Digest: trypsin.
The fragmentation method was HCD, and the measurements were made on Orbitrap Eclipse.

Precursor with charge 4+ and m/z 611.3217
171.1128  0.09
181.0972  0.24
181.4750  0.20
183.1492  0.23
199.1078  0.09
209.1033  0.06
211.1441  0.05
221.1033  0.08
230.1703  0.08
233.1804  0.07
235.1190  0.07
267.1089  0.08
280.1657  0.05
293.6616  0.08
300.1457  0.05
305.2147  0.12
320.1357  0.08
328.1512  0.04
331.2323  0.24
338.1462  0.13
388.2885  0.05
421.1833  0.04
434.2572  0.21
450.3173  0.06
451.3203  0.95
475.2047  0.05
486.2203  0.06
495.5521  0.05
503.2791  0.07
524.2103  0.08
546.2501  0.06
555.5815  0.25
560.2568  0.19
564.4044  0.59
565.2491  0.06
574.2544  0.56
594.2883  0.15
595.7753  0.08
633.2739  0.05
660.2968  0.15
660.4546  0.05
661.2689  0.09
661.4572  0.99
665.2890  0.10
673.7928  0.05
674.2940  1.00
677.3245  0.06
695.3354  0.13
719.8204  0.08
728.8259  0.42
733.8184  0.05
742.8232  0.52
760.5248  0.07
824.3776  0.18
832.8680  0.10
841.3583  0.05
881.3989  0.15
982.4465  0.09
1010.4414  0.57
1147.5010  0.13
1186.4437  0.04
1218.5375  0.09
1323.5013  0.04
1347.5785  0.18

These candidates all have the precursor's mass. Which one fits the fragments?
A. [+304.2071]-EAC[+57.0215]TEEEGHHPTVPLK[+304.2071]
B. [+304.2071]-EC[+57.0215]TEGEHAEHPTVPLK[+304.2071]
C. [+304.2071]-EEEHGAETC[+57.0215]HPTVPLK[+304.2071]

B fits best. Matched b and y ions per candidate: 10 for A, 18 for B and 11 for C.

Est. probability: 99%
Matched peaks:
- 171.1128: internal-PT-CO
- 181.0972: internal-PT-H2O
- 183.1492: internal-PL-CO
- 199.1078: internal-PT
- 209.1033: internal-HA
- 211.1441: internal-PL
- 235.1190: internal-HP
- 267.1089: internal-EH
- 305.2147: cleaved tag
- 320.1357: internal-EHA-H2O
- 331.2323: y3++
- 338.1462: internal-EHA
- 434.2572: b1+
- 451.3203: y1+
- 475.2047: internal-HAEH
- 495.5521: b10+++
- 564.4044: y2+
- 565.2491: b7-H2O++
- 574.2544: b7++
- 594.2883: b2+
- 661.4572: y3+
- 665.2890: b9-H2O++
- 674.2940: b9++
- 677.3245: b3-H2O+
- 695.3354: b3+
- 733.8184: b10-H2O++
- 742.8232: b10++
- 760.5248: y4+
- 824.3776: b4+
- 832.8680: b12-H2O++
- 881.3989: b5+
- 982.4465: a6+
- 1010.4414: b6+
- 1147.5010: b7+
- 1218.5375: b8+
- 1347.5785: b9+